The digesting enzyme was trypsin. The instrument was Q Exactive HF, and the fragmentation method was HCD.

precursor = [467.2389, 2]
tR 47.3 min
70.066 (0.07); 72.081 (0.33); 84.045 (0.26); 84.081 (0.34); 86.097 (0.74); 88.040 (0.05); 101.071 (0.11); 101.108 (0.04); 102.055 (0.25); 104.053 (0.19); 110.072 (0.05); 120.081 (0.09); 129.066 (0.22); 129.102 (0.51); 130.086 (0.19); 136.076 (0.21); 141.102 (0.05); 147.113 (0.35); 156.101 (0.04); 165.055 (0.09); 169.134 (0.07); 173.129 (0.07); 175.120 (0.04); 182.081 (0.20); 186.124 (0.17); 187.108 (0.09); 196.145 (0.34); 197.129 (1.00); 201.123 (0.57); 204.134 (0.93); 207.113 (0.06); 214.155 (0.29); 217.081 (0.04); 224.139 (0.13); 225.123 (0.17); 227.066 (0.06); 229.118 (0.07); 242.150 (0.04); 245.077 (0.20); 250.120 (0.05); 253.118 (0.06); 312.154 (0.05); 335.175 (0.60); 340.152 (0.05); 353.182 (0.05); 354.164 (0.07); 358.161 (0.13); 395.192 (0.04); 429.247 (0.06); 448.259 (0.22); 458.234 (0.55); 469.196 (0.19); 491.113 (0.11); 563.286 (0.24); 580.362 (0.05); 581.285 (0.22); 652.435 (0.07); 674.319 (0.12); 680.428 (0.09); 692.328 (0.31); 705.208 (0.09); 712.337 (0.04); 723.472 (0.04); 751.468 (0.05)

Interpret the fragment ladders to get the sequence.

Neutral mass 932.463 Da (precursor m/z 467.2389, 2+).

y series read C-terminus first; origin at water plus a proton (19.018):
y1 147.113: +128.095 = K
y2 204.134: +57.021 = G
y3 335.175: +131.041 = M
y4 448.259: +113.084 = L/I
y5 563.286: +115.027 = D
y6 692.328: +129.042 = E
Difference between MH+ and the last y ion: 241.14 = a mass that would fit L/I + Q

Together the steps give <gap 241.14>EDLMGK, with each open stretch written as its mass. I and L are not distinguished.

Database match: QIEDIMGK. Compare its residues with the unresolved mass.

QI weighs 241.143, for the gap of 241.14.
Calculated mass 932.464 Da; observed 932.463 Da.

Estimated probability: 0.99
Explained peaks: 84.045 = imm E-H2O, 84.081 = imm K-NH3, 86.097 = imm L/I, 88.040 = imm D, 101.071 = a1, 101.108 = imm K, 102.055 = imm E, 104.053 = imm M, 129.102 = y1-H2O, 130.086 = y1-NH3, 147.113 = y1, 186.124 = y2-H2O, 187.108 = y2-NH3, 201.123 = DI-CO internal, 204.134 = y2, 214.155 = a2, 217.081 = ED-CO internal, 224.139 = b2-H2O, 225.123 = b2-NH3, 227.066 = ED-H2O internal, 229.118 = DI internal, 242.150 = b2, 245.077 = ED internal, 335.175 = y3, 340.152 = IED-H2O internal, 353.182 = b3-H2O, 354.164 = b3-NH3, 358.161 = IED internal, 448.259 = y4, 458.234 = precursor-H2O²⁺, 469.196 = b4-NH3, 563.286 = y5, 674.319 = y6-H2O, 692.328 = y6, 712.337 = b6-H2O